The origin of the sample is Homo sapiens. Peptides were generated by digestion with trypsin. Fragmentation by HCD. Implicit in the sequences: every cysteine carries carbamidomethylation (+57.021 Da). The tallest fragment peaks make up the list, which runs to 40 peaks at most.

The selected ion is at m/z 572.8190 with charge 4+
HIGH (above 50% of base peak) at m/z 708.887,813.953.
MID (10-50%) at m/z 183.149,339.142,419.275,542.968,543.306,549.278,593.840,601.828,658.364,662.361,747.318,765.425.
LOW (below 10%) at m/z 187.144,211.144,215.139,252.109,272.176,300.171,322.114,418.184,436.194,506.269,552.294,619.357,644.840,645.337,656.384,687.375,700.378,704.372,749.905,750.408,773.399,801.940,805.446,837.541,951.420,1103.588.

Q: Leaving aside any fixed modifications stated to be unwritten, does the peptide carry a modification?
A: Yes. Modification(s): carbamylation on the N-terminus.

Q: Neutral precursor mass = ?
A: The expression (m/z − 1.00728) × 4 evaluates to 2287.247 Da.

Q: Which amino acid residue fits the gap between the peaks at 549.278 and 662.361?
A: The gap amounts to 113.083; the matching residue is leucine or isoleucine (L/I) at residue mass 113.084.

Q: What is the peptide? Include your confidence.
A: (carb)-HASPILPITEFSDIPRRAPK
Confidence: 0.99

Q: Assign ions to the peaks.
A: 708.887 -> y(12)^2, 813.953 -> y(14)^2, 549.278 -> b(5), 419.275 -> y(7)^2, 339.142 -> b(3), 662.361 -> b(6), 183.149 -> internal PI-CO, 658.364 -> y(11)^2, 765.425 -> y(13)^2, 593.840 -> y(10)^2, 543.306 -> y(14)^3 iso1, 542.968 -> y(14)^3, 837.541 -> y(7), 252.109 -> b(2), 211.144 -> internal PI, 700.378 -> y(12)-NH3^2, 436.194 -> b(4), 805.446 -> y(14)-NH3^2, 215.139 -> internal IT, 187.144 -> internal IT-CO, 418.184 -> b(4)-H2O